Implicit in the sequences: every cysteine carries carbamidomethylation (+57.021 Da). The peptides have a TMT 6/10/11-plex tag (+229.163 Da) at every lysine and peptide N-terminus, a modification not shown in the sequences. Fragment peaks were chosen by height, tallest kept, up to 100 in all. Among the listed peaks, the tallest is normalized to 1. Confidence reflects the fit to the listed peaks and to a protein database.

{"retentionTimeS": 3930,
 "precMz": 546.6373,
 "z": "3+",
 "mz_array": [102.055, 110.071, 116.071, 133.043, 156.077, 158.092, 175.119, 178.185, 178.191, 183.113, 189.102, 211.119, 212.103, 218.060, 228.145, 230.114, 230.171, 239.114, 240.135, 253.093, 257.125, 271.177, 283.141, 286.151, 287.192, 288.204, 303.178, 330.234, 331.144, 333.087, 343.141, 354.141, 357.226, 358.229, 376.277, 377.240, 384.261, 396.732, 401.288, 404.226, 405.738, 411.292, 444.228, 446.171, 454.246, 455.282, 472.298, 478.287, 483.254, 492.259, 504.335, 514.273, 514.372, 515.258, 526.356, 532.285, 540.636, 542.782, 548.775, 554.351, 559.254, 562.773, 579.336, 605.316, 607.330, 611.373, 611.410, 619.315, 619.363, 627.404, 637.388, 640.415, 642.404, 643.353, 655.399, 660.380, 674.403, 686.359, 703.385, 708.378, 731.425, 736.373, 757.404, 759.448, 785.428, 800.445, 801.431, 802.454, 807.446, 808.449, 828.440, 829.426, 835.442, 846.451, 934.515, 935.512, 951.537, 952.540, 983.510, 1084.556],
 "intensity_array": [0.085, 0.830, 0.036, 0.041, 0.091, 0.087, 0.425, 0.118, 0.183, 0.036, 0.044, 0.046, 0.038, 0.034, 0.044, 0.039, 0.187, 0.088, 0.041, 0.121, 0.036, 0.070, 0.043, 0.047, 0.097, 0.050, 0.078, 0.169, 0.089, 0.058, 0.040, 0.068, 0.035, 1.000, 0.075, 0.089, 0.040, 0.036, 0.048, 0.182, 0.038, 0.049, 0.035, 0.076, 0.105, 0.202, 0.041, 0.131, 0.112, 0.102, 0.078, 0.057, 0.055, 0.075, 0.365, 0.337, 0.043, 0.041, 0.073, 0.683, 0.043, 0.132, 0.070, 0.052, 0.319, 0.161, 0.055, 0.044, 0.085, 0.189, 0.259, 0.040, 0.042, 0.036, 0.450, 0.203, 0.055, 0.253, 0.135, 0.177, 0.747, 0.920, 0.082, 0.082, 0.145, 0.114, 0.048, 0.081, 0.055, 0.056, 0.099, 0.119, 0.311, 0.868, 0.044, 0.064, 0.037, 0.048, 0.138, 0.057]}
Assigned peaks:
ion	m/z
b2	358.229
y7	846.451
immonium H	110.071
y6	731.425
b4	554.351
b5	655.399
y1	175.119
a4	526.356
b5-H2O	637.388
b3	455.282
a5	627.404
cleaved tag	230.171
a2	330.234
y8	983.510
b9^2+	562.773
int. HN(+0.98)	253.093
y7-NH3	829.426
b7^2+	454.246
y8^2+	492.259
b1	287.192
int. GCL	331.144
int. TH	239.114
y1-NH3	158.092
int. N(+0.98)GCL	446.171
y2-NH3	271.177
int. THN(+0.98)	354.141
int. N(+0.98)GC	333.087
y9	1084.556
y4	514.372
y5	674.403
y2	288.204
y3	401.288
int. TH-CO	211.119
b10^2+	619.315
prec-H2O^3+	540.636
immonium C(cam)	133.043
y9^2+	542.782
y3-NH3	384.261
b6^2+	396.732
int. GCLL	444.228
int. GC	218.060
Shortlist:
1) GAPVTHN(+0.98)GCLLLR (99%)
Molecular formula: C68[13C]4H121N20[15N]O20S
Monoisotopic mass: 1636.8922 Da
Precursor mass error: -1.3 ppm
Matched intensity: 57%
Cleavages seen: 12 of 12
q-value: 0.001
Precursor neutral mass: 1636.890 Da
Order taken from the database: none

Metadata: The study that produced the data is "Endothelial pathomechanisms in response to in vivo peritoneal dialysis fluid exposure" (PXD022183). Taxon: Homo sapiens. The enzyme used for digestion was trypsin. The peptide ions were fragmented by HCD; the mass spectrometer was Q Exactive.